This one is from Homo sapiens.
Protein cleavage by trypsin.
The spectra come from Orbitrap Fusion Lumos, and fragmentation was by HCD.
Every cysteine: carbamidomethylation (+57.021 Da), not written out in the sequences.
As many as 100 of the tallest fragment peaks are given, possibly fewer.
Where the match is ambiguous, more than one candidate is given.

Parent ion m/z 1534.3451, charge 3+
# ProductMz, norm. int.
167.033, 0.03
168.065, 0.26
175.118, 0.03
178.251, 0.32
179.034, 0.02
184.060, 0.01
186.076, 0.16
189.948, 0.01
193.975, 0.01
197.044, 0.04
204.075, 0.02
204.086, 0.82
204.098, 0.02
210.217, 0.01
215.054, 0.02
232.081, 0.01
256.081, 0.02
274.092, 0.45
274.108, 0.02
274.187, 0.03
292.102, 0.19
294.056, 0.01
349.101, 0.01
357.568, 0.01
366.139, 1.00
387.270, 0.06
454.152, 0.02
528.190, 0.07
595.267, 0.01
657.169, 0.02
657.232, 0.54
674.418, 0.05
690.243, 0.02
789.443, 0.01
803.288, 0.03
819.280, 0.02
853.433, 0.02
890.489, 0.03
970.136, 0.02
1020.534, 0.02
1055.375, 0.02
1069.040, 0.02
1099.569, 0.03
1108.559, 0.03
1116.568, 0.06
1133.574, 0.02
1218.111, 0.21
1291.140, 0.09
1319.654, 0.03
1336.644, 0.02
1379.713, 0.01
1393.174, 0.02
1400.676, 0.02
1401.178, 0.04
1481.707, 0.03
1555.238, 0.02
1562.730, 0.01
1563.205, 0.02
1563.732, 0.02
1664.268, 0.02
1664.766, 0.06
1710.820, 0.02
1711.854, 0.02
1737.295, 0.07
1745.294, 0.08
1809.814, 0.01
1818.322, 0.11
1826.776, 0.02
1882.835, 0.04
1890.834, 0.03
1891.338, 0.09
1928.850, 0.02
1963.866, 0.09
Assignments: 168.065 -> HexNAc-2H2O; 175.118 -> y1; 186.076 -> HexNAc-H2O; 204.086 -> HexNAc; 274.092 -> NeuAc-H2O; 274.187 -> y2; 292.102 -> NeuAc; 366.139 -> HexHexNAc; 387.270 -> y3; 528.190 -> Hex2HexNAc; 595.267 -> b6-NH3; 657.232 -> HexHexNAcNeuAc; 674.418 -> y6; 789.443 -> y7; 853.433 -> b8; 890.489 -> y8; 1099.569 -> b10; 1133.574 -> y10; 1218.111 -> Y1++; 1291.140 -> Y1+Fuc++; 1319.654 -> Y2++; 1379.713 -> y12; 1400.676 -> Y3++; 1401.178 -> Y3++ isotope; 1481.707 -> Y4++; 1562.730 -> Y5++
Match: LDAPTNLQFVNETDSTVLVR with an N-glycan of about 2368 Da, composition not settled, taking the precursor as the M+1 isotope peak
Match probability: 90%
Observed mass: 4600.013 Da